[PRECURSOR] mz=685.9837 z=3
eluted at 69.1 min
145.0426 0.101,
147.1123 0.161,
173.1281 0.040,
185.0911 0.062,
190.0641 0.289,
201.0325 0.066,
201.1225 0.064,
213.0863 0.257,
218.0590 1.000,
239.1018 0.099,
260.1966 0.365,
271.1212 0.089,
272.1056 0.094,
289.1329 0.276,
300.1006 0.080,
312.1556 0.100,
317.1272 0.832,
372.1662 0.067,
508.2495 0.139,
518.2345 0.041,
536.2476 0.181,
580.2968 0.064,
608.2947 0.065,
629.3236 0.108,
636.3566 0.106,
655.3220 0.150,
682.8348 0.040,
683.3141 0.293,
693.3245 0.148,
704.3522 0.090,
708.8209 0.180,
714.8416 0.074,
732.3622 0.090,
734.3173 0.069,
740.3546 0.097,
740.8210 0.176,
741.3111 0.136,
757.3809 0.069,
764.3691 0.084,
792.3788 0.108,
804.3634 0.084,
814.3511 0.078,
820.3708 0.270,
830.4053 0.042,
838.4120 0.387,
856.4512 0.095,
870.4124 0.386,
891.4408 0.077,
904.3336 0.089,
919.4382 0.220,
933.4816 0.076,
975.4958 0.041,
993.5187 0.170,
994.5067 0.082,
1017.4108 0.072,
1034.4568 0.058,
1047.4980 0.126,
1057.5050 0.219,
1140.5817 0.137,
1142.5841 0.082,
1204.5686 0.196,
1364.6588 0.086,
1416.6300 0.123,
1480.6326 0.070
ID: C(cam)GVPDVSHFHVQGNM(ox)DIK, 99%
Elemental formula: C87H134N26O28S2
Calculated mass: 2054.9302 Da
Mass error: -0.5 ppm
Observed mass: 2054.929 Da
Order taken from the database: C1-G2, P4-D5, S7-H8, H10-Q12, G13-D16
Assigned peaks: 147.1123: y1; 260.1966: y2; 693.3245: y6; 1057.5050: y9; 1204.5686: y10; 714.8416: y12^2; 764.3691: y13^2; 870.4124: y15^2; 218.0590: b2; 317.1272: b3; 629.3236: y6-64; 757.3809: y7-64; 804.3634: y7-17; 856.4512: y8-64; 1140.5817: y10-64; 682.8348: y12-64^2; 838.4120: y15-64^2; 190.0641: a2; 289.1329: a3; 185.0911: PD-28 internal; 213.0863: PD internal; 312.1556: VPD internal; 372.1662: SHF internal; 536.2476: PDVSH internal; 683.3141: PDVSHF internal

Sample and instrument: The sample comes from Mytilus edulis. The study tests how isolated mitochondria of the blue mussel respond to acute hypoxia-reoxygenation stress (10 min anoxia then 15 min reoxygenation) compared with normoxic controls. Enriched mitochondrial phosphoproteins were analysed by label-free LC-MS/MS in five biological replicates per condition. Experimental condition: material: digestive gland mitochondria; extract: phosphoprotein enrichment; treatment: hypoxia-reoxygenation (10 min anoxia, 15 min reoxygenation). Protease: trypsin. Measured on Q Exactive.